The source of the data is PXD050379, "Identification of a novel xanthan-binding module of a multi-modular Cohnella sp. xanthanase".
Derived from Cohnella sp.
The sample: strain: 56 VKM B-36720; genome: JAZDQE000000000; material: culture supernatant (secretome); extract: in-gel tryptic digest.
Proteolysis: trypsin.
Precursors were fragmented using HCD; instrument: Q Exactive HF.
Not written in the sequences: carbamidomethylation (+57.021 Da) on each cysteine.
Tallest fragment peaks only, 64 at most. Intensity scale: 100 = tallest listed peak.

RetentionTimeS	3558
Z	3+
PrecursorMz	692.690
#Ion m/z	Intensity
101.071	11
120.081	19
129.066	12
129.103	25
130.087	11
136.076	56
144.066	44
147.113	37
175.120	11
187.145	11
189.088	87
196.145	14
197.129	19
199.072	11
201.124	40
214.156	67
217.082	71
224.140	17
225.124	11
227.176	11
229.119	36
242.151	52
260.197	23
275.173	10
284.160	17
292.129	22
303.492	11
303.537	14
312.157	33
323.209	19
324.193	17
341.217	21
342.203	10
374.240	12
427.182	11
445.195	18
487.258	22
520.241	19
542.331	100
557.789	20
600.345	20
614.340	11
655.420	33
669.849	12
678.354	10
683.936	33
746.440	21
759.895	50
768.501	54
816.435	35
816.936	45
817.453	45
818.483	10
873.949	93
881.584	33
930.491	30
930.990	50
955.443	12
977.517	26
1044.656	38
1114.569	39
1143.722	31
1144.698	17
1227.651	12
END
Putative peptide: DTIDLYQIHCAPFEILK
P(correct): 0.99
Modified residues: only the fixed ones
Bonds covered: 12 of 16
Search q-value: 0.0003
Protein match: Aldo/keto reductase (KB449_23065, A0ABT6TM01)
Residues the ladder does not order: D1-T2, C10-A11, P12-E14
Explained peaks:
mz,ion
101.071,immonium Q
120.081,immonium F
129.103,y1-H2O
130.087,y1-NH3
136.076,immonium Y
147.113,y1
187.145,y3^2+
189.088,a2
199.072,b2-H2O
201.124,internal-ID-CO
214.156,internal-QI-CO
217.082,b2
227.176,internal-IL
229.119,internal-ID
242.151,internal-QI
260.197,y2
292.129,internal-YQ
312.157,b3-H2O
342.203,internal-IDL
427.182,b4-H2O
445.195,b4
487.258,internal-PFEI
520.241,internal-DLYQ
557.789,y9^2+
614.340,y10^2+
669.849,y11-NH3^2+
678.354,y11^2+
746.440,y6
759.895,y12^2+
816.435,y13^2+
816.936,y13^2+ isotope
873.949,y14^2+
930.491,y15^2+
930.990,y15^2+ isotope
977.517,y8
1114.569,y9
1227.651,y10